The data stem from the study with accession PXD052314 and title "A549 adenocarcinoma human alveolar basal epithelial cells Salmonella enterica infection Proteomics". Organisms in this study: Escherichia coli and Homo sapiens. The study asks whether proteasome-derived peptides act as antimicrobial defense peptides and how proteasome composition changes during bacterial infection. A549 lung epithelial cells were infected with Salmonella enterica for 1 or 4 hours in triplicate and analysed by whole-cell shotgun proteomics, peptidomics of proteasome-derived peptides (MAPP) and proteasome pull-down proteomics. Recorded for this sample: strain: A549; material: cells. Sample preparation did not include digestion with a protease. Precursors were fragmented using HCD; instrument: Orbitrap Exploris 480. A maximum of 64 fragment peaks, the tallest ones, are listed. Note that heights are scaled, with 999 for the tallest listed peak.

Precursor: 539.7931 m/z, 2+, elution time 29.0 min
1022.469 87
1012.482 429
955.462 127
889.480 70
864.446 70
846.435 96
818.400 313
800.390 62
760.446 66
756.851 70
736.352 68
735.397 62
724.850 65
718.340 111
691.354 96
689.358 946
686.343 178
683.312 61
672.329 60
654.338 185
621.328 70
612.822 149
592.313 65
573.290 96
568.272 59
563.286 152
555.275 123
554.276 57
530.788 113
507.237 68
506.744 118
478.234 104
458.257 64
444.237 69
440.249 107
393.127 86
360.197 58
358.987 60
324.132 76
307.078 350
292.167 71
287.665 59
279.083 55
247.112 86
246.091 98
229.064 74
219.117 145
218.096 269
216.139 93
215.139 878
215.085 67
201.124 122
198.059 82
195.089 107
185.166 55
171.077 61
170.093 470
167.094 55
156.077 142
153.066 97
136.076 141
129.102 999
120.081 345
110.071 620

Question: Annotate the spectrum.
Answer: 215.139 is y2, 621.328 is y5, 458.257 is b4, 573.290 is b5, 736.352 is b6, 864.446 is b7, 440.249 is b4-18, 555.275 is b5-18, 718.340 is b6-18, 846.435 is b7-18, 530.788 is precursor-18(2+), 136.076 is Y immonium

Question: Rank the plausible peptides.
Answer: ESKLDYKPV (95%)
Looks chimeric with: NMM[Oxidation]VLGHEPRQTTS, 3+, precursor 539.59. Ions: 246.091 is b2, 393.127 is b3, 689.358 is y6, 818.400 is y7, 955.462 is y8, 1012.482 is y9